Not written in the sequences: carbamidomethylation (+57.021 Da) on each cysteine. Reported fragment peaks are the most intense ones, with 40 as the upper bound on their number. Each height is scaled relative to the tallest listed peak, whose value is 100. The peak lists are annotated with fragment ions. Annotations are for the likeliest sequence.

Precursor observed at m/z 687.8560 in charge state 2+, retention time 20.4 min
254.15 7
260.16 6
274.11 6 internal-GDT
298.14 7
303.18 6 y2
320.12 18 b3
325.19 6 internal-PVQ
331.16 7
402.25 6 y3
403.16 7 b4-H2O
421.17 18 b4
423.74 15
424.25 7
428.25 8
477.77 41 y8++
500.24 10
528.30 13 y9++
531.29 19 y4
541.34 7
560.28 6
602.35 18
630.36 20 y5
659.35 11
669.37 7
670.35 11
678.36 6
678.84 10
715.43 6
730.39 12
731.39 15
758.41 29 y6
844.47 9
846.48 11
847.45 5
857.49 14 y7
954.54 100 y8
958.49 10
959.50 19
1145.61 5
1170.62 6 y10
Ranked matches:
#1 FGDTPVQVEVQR [0.99]
Modifications: none; Formula: C60H95N17O20; Calculated mass: 1373.6939 Da; Mass error: +2.6 ppm; Matched intensity: 56%; Cleavages seen: 9 of 11; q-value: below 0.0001; From protein: JmjC domain protein (MXAN_4409, Q1D443); Observed mass: 1373.697 Da

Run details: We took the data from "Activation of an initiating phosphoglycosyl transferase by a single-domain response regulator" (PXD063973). The sample analysed here came from Myxococcus xanthus DK 1622. The sample: strain: DK1622 background; material: cells. Peptides were produced with trypsin as the protease. These are HCD spectra acquired on Orbitrap Exploris 480.